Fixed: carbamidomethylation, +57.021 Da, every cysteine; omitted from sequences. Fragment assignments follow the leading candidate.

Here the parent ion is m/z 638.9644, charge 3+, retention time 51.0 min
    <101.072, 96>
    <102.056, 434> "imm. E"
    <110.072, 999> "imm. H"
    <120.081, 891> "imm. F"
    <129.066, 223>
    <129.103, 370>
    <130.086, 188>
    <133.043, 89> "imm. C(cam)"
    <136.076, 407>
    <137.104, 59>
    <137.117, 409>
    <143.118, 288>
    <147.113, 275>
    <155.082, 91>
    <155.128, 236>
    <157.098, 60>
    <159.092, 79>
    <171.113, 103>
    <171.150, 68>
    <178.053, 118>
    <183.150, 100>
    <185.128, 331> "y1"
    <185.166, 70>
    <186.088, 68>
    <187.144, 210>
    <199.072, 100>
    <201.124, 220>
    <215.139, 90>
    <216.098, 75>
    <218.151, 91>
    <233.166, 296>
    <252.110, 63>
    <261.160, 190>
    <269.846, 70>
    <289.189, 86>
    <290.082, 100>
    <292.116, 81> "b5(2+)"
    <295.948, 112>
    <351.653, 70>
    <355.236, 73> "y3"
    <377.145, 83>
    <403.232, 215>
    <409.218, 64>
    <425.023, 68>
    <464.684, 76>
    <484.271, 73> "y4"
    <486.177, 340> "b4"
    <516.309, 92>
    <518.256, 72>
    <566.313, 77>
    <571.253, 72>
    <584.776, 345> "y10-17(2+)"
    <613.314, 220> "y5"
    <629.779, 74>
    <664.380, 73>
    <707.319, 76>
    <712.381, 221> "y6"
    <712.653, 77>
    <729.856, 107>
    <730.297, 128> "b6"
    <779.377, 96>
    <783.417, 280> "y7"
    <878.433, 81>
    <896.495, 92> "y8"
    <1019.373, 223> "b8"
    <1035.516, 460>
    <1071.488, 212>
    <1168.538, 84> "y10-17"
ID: HSM[Oxidation]NPFCEIAVEEAVR[Label:13C(6)15N(4)]
Posterior probability: 99%
Intensity explained: 41% | Cleavages seen: 10 of 15 | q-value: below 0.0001 | From protein: Electron transfer flavoprotein subunit beta (ETFB, P38117) | Neutral mass: 1913.871 Da | Stretches of unproven order: H1-N4, C7-E8, A14-V15

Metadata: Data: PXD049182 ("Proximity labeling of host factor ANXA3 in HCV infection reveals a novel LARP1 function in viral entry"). Recorded for this sample: organism: Homo sapiens; hepatitis C virus; strain: Huh7.5; material: cell lysate streptavidin pull-down; extract: biotinylated proteins, streptavidin enrichment, in-gel trypsin digest. The peptides come from proteins digested with trypsin. Note that the data were acquired on Q Exactive with HCD fragmentation.